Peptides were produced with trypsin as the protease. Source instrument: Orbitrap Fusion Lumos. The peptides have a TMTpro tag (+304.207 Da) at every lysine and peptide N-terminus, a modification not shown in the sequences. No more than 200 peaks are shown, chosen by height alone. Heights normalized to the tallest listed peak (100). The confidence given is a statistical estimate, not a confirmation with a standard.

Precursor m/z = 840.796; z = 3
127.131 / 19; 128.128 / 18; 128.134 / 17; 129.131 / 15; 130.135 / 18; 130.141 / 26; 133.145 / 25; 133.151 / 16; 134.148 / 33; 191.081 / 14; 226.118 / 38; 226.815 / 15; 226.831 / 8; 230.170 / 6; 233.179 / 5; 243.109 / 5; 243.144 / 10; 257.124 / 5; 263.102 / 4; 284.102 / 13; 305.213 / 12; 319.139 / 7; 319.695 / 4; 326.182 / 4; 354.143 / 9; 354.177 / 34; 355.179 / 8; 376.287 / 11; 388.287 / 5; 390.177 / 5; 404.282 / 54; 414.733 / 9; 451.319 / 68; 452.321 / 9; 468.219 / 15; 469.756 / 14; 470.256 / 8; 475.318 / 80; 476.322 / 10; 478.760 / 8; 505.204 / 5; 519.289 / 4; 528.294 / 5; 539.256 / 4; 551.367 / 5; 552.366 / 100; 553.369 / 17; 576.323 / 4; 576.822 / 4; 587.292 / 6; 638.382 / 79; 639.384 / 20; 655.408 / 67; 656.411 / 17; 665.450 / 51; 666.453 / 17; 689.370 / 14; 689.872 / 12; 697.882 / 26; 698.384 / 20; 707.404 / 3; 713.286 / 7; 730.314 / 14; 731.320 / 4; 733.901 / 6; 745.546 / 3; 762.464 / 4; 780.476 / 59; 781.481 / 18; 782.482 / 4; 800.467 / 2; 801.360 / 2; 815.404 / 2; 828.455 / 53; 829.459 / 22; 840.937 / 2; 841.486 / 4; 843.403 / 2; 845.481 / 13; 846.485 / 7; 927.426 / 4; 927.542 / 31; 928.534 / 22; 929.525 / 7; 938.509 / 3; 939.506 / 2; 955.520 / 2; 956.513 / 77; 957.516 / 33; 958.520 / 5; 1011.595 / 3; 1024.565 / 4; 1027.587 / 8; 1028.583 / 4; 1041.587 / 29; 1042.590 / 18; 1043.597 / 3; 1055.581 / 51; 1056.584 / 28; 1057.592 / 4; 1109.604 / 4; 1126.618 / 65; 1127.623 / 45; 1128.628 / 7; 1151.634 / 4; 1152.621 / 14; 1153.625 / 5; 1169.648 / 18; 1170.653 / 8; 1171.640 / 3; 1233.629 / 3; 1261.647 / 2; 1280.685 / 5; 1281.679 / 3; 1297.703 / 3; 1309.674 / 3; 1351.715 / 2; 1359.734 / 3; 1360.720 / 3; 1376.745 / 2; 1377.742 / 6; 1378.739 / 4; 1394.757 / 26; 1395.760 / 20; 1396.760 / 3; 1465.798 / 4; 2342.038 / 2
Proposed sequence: VAYW[+3.9949]QVAPQQNFDLTK, fairly confident, 90%
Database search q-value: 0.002
Protein: Thiol:disulfide interchange protein dsbA (dsbA, Q6MLA8)
Location: 207-222
Order not fixed by the main ion series: none
Peak assignments:
552.37 y2
475.32 b2
638.38 b3
956.51 b5
451.32 y1
1126.62 b7
780.48 y4
404.28 b1
828.46 b4
665.45 y3
1055.58 b6
1127.62 b7 iso1
226.12 internal PQ
354.18 internal PQQ
957.52 b5 iso1
134.15 reporter
927.54 y5
1041.59 y6
1056.58 b6 iso1
130.14 reporter
1394.76 y9
697.88 y9++
133.15 reporter
829.46 b4 iso1
1395.76 y9 iso1
698.38 y9++ iso1
639.38 b3 iso1
127.13 reporter
130.14 reporter
128.13 reporter
1042.59 y6 iso1
1169.65 y7
781.48 y4 iso1
553.37 y2 iso1
666.45 y3 iso1
128.13 reporter
133.15 reporter
129.13 reporter
468.22 internal PQQN
689.37 y9-NH3++
730.31 internal PQQNFD
1152.62 y7-NH3
689.87 y9-NH3++ iso1
305.21 whole tag
376.29 a1
476.32 b2 iso1
452.32 y1 iso1
354.14 internal YW[+3.9949]
355.18 internal PQQ iso1
1170.65 y7 iso1
1027.59 a6
319.14 internal W[+3.9949]Q
1128.63 b7 iso2
505.20 internal QNFD
1153.63 y7-NH3 iso1
958.52 b5 iso2
257.12 internal QQ
390.18 internal QNF
1280.69 y8-NH3
243.11 internal QN
576.32 y7-H2O++
263.10 internal FD
731.32 internal PQQNFD iso1
576.82 y7-H2O++ iso1
1024.57 y6-NH3
1028.58 a6 iso1
1057.59 b6 iso2
1151.63 y7-H2O
1465.80 y10
782.48 y4 iso2
762.46 y4-H2O
1297.70 y8
1281.68 y8-NH3 iso1
1043.60 y6 iso2
938.51 b5-H2O
1396.76 y9 iso2
1376.75 y9-H2O
939.51 b5-H2O iso1